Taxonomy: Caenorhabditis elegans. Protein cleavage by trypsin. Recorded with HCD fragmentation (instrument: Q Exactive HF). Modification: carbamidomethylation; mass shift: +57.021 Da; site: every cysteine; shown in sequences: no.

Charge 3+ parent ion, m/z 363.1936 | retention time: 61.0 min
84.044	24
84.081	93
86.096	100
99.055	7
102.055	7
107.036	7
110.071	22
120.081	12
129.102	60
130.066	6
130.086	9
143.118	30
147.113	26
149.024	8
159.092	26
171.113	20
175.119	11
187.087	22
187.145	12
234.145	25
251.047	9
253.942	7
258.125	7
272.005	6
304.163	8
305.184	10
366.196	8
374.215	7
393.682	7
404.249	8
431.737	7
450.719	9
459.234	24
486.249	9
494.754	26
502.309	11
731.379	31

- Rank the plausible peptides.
  VAWNDKQAR - firm, 99%

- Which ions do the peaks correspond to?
  175.12 (y1+), 374.22 (y3+), 502.31 (y4+), 731.38 (y6+), 366.20 (y6++), 459.23 (y7++), 494.75 (y8++), 171.11 (b2+), 450.72 (y7-NH3++), 143.12 (a2+), 84.04 (Imm-Q-NH3), 84.08 (Imm-K-NH3), 159.09 (Imm-W)

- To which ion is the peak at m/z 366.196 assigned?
  m/z 366.196 is y6++: the last 6 residues (NDKQAR), charge 2+.